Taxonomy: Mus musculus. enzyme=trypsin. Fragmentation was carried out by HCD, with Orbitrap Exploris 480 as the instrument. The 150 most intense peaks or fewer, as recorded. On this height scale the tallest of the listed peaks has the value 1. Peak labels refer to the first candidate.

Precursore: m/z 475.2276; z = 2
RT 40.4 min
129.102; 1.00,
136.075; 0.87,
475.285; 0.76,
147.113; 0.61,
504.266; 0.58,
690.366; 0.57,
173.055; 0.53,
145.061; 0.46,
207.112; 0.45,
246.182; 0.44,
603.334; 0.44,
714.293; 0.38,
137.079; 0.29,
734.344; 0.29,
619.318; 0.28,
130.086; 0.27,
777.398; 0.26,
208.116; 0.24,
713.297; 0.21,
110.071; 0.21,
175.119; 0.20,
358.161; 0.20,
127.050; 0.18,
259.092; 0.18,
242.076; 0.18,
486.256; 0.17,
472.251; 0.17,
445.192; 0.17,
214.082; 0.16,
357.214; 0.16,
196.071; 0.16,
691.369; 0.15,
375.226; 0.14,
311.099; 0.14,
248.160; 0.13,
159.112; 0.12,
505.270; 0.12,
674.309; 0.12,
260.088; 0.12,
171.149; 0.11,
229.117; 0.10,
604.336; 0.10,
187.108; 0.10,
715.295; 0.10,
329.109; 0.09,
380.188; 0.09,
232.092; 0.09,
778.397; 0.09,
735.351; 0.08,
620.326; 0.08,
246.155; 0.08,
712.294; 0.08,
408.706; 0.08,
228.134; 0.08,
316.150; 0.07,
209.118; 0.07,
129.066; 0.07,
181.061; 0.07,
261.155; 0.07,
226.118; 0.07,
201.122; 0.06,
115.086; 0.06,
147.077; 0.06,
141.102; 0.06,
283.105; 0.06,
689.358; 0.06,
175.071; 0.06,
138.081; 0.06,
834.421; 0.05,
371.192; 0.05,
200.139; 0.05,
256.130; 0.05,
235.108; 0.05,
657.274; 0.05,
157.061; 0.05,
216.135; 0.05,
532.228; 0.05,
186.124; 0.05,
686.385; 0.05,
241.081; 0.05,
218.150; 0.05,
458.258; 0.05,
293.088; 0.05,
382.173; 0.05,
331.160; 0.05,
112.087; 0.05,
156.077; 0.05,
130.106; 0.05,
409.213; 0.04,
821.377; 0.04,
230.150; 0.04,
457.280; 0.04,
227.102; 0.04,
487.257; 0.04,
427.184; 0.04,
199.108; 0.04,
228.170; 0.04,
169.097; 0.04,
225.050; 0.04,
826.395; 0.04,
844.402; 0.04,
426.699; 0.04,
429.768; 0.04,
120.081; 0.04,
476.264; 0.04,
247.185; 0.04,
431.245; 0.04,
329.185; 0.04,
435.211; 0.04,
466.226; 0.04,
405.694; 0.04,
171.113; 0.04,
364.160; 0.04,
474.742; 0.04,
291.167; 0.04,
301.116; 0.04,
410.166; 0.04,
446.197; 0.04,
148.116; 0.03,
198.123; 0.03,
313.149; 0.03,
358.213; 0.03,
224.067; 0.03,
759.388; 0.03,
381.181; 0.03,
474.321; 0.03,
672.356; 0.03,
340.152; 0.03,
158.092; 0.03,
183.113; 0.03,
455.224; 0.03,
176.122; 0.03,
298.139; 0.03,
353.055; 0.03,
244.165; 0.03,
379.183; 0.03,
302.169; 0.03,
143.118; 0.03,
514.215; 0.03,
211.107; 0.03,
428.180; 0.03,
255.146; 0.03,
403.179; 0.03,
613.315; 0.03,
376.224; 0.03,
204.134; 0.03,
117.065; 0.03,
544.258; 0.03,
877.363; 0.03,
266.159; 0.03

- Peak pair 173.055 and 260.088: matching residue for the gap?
  Taking the difference yields 87.033, in agreement with serine (S), residue mass 87.032.

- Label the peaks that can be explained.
  147.113 → y1 +K
246.182 → y2 +V
375.226 → y3 +E
504.266 → y4 +E
603.334 → y5 +V
302.169 → y5^2+
690.366 → y6 +S
777.398 → y7 +S
834.421 → y8 +G
173.055 → b2 +DG
260.088 → b3 +S
129.102 → y1-H2O
130.086 → y1-NH3
228.170 → y2-H2O
357.214 → y3-H2O
486.256 → y4-H2O
672.356 → y6-H2O
759.388 → y7-H2O
408.706 → y8-H2O^2+
242.076 → b3-H2O
329.109 → b4-H2O
428.180 → b5-H2O
145.061 → a2
232.092 → a3
466.226 → precursor-H2O^2+
298.139 → internal SVE-H2O
316.150 → internal SVE
331.160 → internal GSSV
340.152 → internal VEE-H2O
358.161 → internal VEE
403.179 → internal SSVE
445.192 → internal SVEE
130.106 → y1-H2O iso1
148.116 → y1 iso1
247.185 → y2 iso1
446.197 → internal SVEE iso1
487.257 → y4-H2O iso1
505.270 → y4 iso1
604.336 → y5 iso1
691.369 → y6 iso1
778.397 → y7 iso1

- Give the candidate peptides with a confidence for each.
    DGSSVEEVK (confident)

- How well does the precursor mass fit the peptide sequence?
  Theoretical m/z = 475.2273, thus error = +0.7 ppm.

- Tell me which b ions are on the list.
  b2 and b3.

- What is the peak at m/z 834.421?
  m/z 834.421, ion y8, the last 8 residues (GSSVEEVK), charge 1+.

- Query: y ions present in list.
  y1, y2, y3, y4, y5, y6, y7 and y8.